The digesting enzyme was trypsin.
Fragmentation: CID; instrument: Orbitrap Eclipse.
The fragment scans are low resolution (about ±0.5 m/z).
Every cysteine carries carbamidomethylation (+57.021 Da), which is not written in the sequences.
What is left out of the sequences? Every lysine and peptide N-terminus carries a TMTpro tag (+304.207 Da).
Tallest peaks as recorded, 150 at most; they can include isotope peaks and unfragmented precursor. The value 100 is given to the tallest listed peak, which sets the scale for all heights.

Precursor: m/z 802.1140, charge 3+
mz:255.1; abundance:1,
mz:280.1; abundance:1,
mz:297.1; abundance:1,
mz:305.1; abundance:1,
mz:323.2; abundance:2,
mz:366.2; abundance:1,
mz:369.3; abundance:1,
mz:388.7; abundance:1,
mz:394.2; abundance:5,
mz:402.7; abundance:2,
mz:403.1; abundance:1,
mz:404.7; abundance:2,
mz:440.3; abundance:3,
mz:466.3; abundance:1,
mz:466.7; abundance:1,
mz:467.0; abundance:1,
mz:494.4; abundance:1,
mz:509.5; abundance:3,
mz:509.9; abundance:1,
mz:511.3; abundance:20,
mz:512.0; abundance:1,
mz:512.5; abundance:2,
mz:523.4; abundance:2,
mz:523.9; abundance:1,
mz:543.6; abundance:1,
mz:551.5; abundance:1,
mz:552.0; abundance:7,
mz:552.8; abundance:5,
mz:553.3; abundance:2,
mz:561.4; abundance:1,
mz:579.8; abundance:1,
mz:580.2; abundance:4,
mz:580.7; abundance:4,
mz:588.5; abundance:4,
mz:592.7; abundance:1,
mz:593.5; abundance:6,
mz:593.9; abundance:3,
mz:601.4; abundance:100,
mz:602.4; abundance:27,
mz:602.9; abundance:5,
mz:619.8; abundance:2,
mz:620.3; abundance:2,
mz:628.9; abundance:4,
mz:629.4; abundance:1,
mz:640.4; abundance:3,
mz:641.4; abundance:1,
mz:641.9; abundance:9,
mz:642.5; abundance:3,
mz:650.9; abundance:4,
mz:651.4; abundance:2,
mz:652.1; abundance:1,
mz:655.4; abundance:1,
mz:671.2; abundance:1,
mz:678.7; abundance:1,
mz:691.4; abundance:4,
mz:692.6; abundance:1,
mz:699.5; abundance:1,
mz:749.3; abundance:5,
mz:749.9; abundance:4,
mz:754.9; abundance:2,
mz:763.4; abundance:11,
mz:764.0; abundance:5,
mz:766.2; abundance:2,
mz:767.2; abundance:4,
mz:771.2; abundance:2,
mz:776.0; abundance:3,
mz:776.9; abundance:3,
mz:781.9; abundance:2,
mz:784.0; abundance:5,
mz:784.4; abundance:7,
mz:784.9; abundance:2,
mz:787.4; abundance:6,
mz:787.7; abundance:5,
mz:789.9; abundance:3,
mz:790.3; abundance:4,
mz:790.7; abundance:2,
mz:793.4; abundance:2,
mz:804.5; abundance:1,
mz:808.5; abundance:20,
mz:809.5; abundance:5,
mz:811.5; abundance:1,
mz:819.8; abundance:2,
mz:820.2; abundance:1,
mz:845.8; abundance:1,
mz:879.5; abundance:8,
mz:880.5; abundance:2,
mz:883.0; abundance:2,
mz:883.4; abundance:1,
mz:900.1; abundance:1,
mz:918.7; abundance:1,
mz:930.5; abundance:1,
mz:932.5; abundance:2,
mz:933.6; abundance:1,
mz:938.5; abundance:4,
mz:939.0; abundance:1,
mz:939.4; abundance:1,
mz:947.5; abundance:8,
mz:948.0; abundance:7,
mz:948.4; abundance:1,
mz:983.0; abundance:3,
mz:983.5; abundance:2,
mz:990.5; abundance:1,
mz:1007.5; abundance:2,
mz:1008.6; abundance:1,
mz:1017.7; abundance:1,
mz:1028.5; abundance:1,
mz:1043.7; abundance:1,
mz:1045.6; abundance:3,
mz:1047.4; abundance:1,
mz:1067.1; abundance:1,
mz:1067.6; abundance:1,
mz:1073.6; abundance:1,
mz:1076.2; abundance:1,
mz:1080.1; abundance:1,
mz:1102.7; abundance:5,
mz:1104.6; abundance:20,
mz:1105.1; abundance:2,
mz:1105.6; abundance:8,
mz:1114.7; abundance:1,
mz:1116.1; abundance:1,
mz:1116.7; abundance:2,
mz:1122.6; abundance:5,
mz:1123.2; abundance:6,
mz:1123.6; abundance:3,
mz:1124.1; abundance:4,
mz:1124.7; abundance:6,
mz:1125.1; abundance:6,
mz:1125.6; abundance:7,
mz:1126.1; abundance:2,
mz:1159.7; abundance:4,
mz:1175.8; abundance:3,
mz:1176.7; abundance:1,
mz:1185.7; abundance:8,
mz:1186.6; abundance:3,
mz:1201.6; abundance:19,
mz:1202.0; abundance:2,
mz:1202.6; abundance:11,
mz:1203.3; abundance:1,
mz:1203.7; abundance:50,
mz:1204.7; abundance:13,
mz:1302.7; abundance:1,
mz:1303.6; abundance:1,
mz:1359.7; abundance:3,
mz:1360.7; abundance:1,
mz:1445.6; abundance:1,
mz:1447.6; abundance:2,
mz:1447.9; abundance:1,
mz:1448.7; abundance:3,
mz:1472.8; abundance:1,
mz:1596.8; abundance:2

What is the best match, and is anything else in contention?
RITEQIGTPPQAPAEAPAPR
Chance of being right: 99%

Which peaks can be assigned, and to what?
y12++ 601.4, b8 1203.7, y11 1104.6, y5 511.3, y8 808.5, y12 1201.6, b8 isotope 1204.7, b11++ 763.4, b9-H2O++ 641.9, y9 879.5, b15++ 947.5, b8-H2O 1185.7, b7++ 552.0, y8 isotope 809.5, b7 1102.7, b9++ 650.9, y4 440.3, b6 1045.6, b16++ 983.0, y6 640.4, y14 1359.7, y10 1007.5, b5 932.5, y9 isotope 880.5, y8++ 404.7, b4++ 402.7, b6++ 523.4, y14 isotope 1360.7, y10 isotope 1008.6, b5 isotope 933.6, y6 isotope 641.4

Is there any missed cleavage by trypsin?
Yes: after R1 (1 in all).

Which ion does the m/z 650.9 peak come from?
m/z 650.9 is due to b9++, that is, the first 9 residues (RITEQIGTP), charge 2+.

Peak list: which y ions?
y4, y5, y6, y8, y9, y10, y11, y12 and y14.